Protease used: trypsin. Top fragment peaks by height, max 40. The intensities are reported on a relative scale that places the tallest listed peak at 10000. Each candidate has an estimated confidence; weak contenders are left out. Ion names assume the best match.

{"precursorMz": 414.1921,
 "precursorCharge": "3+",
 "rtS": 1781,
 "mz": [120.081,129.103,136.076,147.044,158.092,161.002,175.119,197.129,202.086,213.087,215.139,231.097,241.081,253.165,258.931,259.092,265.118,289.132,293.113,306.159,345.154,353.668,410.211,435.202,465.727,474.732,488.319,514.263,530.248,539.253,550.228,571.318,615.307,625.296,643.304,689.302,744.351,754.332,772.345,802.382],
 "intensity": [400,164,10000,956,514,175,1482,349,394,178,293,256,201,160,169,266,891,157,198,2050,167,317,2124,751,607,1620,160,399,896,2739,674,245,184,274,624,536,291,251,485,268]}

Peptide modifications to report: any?
Nope.

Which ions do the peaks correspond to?
imm(Y): 136.08
y1-NH3: 158.09
y1: 175.12
internal EE-CO: 231.10
internal EE-H2O: 241.08
internal EE: 259.09
a2: 265.12
y2-NH3: 289.13
b2: 293.11
y2: 306.16
y5-NH3(2+): 345.15
y5(2+): 353.67
y6(2+): 410.21
y3: 435.20
y7-H2O(2+): 465.73
y7(2+): 474.73
internal EIRD: 514.26
y8-H2O(2+): 530.25
y8(2+): 539.25
y4: 550.23
y5-NH3: 689.30
y6-NH3: 802.38

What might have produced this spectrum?
YEEIRDEMR (confidence 99%)

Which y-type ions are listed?
y1, y2, y3, y4, y5, y6, y7 and y8.

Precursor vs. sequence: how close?
Using the theoretical m/z of 414.1924, one obtains an error of -0.7 ppm.